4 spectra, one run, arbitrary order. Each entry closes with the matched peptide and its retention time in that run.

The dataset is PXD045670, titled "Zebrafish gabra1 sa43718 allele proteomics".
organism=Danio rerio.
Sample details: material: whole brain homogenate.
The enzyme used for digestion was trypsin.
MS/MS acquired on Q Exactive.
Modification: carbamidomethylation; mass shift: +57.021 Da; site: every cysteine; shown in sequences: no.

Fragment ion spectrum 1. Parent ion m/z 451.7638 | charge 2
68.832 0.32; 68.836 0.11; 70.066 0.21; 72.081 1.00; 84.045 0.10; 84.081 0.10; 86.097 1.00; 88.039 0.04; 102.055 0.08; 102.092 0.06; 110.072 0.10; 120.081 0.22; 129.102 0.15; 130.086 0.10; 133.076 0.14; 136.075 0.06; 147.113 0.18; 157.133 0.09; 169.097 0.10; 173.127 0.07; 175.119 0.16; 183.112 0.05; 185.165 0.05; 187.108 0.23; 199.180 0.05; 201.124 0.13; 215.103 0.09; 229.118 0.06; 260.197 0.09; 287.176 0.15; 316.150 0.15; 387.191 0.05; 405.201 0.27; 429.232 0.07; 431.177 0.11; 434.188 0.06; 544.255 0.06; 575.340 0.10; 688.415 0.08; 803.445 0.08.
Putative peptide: VDISDLIK
Probability correct: 0.99
Alternatives: none
Ion assignments: 147.11 (y1), 260.20 (y2), 575.34 (y5), 688.42 (y6), 803.45 (y7), 215.10 (b2), 129.10 (y1-H2O), 130.09 (y1-NH3), 187.11 (a2), 173.13 (internal-IS-CO), 183.11 (internal-IS-H2O), 201.12 (internal-IS), 229.12 (internal-DI), 316.15 (internal-DIS), 429.23 (internal-ISDL), 431.18 (internal-DISD), 72.08 (immonium V), 84.08 (immonium K-NH3), 86.10 (immonium L/I), 88.04 (immonium D)
RT: 161.8 min

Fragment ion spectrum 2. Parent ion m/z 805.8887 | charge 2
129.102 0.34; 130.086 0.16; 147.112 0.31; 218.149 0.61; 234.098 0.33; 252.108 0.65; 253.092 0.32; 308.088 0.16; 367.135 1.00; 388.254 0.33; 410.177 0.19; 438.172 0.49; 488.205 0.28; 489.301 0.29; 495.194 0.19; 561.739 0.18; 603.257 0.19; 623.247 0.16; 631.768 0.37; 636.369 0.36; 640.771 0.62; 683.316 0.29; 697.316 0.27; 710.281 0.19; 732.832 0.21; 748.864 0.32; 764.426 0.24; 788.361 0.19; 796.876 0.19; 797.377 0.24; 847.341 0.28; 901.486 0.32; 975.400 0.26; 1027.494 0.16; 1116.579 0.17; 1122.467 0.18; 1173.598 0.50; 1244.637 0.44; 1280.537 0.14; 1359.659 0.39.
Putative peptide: GGHDAGSQHQFTGIAK
Probability correct: 0.99
Alternatives: none
Ion assignments: 147.11 (y1), 218.15 (y2), 388.25 (y4), 489.30 (y5), 636.37 (y6), 764.43 (y7), 901.49 (y8), 1116.58 (y10), 1173.60 (y11), 1244.64 (y12), 1359.66 (y13), 748.86 (y14^2), 252.11 (b3), 367.14 (b4), 438.17 (b5), 495.19 (b6), 710.28 (b8), 847.34 (b9), 975.40 (b10), 488.21 (b10^2), 1122.47 (b11), 561.74 (b11^2), 1280.54 (b13), 640.77 (b13^2), 697.32 (b14^2), 732.83 (b15^2), 129.10 (y1-H2O), 130.09 (y1-NH3), 234.10 (b3-H2O), 603.26 (b12-H2O^2), 631.77 (b13-H2O^2), 410.18 (a5), 796.88 (p-H2O^2), 797.38 (p-NH3^2), 253.09 (internal-HD)
RT: 84.2 min

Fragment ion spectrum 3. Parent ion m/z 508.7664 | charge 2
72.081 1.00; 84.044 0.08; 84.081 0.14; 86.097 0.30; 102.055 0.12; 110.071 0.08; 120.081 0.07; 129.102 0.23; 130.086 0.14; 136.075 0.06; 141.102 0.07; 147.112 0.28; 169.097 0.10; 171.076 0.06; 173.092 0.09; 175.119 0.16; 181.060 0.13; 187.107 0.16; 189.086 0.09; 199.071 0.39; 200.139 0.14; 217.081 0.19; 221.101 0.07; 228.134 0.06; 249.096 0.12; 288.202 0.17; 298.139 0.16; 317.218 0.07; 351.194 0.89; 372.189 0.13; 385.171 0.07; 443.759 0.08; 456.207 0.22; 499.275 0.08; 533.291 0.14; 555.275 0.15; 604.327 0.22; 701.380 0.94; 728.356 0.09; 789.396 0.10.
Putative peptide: ESVPASEAVK
Probability correct: 0.99
Alternatives: none
Ion assignments: 147.11 (y1), 317.22 (y3), 533.29 (y5), 604.33 (y6), 701.38 (y7), 351.19 (y7^2), 217.08 (b2), 129.10 (y1-H2O), 130.09 (y1-NH3), 199.07 (b2-H2O), 298.14 (b3-H2O), 102.06 (a1), 189.09 (a2), 141.10 (internal-PA-CO), 169.10 (internal-PA), 187.11 (internal-SV), 385.17 (internal-PASE), 456.21 (internal-PASEA), 555.28 (internal-PASEAV), 72.08 (immonium V), 84.04 (immonium E-H2O), 84.08 (immonium K-NH3)
RT: 87.1 min

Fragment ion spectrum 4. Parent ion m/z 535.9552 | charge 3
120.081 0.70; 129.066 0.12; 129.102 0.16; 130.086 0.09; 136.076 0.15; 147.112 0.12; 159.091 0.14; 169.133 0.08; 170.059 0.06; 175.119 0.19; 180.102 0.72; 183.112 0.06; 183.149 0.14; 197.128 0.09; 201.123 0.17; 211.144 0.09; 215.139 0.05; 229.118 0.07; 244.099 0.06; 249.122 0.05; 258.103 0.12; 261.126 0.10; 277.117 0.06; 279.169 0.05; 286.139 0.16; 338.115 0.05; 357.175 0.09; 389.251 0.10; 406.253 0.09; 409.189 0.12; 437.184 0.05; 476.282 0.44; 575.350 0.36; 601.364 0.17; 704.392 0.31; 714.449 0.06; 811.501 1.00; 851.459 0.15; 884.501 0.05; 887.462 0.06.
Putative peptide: AGEVLGDLFEVSTIR
Probability correct: 0.99
Alternatives: none
Ion assignments: 175.12 (y1), 389.25 (y3), 476.28 (y4), 575.35 (y5), 704.39 (y6), 851.46 (y7), 129.07 (b2), 357.18 (b4), 286.14 (internal-GEV), 120.08 (immonium F)
RT: 173.8 min